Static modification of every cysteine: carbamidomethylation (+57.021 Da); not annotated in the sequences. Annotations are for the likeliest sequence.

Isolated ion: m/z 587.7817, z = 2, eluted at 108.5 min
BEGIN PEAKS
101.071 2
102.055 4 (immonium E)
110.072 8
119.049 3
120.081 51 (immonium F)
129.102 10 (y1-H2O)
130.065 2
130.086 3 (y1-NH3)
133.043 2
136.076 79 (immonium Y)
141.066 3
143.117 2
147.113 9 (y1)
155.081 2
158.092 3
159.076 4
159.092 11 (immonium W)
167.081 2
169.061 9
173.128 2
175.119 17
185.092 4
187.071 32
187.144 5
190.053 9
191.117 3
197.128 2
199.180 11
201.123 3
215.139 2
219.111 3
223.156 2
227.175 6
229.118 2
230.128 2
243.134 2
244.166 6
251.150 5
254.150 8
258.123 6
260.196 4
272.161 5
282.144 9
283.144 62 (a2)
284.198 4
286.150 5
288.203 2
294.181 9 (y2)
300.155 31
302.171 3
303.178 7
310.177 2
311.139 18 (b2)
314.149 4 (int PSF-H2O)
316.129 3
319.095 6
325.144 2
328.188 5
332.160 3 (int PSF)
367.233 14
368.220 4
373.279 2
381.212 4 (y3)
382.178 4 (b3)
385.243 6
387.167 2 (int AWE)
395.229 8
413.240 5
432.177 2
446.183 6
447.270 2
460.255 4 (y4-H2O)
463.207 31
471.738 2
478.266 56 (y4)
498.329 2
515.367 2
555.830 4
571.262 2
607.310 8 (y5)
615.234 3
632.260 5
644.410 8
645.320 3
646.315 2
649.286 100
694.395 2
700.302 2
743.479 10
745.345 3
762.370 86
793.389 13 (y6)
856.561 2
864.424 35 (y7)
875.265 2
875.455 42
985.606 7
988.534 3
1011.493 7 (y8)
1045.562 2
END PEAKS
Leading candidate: YFAWEPSFK
ID confidence: 0.99
Next best: none in contention
Mods: none | Calculated mass: 1173.5495 Da | Mass error: -0.6 ppm | Order taken from the database: none
Likely interfering peptide: EGLLLWCQR/2 at m/z 587.81, with y1 at 175.119 | b2 at 187.071 | b3 at 300.155 | y2 at 303.178 | b4 at 413.240 | y3 at 463.207 | y4 at 649.286 | y5 at 762.370 | y6 at 875.455 | y7 at 988.534 | y8 at 1045.562

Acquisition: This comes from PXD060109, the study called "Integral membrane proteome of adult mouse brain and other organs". The sample derives from Mus musculus. Conditions of this sample: genotype: wild type; material: kidney; extract: integral membrane fraction (carbonate-extracted); time: adult. Digestion enzyme: trypsin.